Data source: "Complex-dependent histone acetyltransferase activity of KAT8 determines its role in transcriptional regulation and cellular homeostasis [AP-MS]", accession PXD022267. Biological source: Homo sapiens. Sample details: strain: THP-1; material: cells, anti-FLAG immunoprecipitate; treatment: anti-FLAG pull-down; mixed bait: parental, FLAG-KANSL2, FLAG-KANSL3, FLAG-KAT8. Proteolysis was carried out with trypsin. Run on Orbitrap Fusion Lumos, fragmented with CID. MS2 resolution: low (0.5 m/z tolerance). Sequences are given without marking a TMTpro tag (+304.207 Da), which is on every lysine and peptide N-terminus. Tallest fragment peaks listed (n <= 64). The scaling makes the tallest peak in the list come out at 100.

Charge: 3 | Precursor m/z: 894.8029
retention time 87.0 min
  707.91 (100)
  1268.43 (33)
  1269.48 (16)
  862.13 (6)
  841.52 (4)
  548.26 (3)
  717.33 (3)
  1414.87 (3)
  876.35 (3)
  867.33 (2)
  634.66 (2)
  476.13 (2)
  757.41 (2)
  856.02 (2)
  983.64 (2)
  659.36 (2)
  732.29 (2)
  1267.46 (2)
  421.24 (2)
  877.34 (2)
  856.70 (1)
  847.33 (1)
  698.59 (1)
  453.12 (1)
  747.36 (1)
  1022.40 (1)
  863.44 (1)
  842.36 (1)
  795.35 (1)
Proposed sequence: EGPEPPEEVPPPTT(ph)PPVPK [0.75]; else EGPEPPEEVPPPT(ph)TPPVPK [0.10]
Protein's organism: Homo sapiens
Ions assigned, assuming the first:
y10^2 707.91
b9 1268.43
b9+i 1269.48
prec-H3PO4^3 862.13
y5 841.52
y2 548.26
b4 717.33
y10 1414.87
b9^2 634.66
y11^2 757.41
y5+i 842.36